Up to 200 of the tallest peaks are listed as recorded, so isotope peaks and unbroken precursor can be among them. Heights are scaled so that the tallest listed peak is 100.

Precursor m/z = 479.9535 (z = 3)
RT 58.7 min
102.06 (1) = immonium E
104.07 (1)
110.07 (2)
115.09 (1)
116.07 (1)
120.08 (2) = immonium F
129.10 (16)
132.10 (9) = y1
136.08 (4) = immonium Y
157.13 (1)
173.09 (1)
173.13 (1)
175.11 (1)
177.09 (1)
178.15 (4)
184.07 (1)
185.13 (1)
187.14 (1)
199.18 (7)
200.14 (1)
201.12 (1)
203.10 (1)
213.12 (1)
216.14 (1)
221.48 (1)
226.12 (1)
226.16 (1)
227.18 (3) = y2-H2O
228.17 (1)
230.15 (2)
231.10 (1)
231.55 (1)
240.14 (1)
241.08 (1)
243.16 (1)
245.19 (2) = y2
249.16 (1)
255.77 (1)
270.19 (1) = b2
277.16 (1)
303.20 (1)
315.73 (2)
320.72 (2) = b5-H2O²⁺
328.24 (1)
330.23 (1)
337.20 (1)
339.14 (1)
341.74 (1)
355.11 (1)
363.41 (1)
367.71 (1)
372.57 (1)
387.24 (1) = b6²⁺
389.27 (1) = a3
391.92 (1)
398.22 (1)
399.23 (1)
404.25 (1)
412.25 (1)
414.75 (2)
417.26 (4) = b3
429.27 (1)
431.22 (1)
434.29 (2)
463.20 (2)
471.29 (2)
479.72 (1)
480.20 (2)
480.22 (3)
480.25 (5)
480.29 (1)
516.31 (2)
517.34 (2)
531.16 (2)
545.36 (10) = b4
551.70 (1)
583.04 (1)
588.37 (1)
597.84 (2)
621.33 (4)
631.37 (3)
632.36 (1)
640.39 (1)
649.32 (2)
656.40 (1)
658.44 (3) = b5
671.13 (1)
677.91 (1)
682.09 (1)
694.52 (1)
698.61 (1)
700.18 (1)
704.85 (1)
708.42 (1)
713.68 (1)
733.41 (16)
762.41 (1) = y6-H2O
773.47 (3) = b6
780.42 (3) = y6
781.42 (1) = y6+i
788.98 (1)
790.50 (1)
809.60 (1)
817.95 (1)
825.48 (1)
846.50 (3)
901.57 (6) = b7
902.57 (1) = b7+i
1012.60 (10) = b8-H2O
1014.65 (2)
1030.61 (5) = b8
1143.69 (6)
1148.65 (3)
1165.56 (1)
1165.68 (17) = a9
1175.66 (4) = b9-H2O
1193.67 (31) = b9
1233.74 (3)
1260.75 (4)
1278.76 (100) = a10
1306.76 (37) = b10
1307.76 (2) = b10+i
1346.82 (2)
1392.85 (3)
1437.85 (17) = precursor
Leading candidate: RLFKIDKEYLL (0.99)
Matched intensity: 64%
Bond coverage: 9 of 10
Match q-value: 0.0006
Neutral mass: 1436.839 Da

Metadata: The sample was prepared from Homo sapiens. Sample conditions: strain: HCT116; material: colon cancer cells. These are peptides measured without any protease digest. The experiment used Orbitrap Fusion Lumos as its mass spectrometer.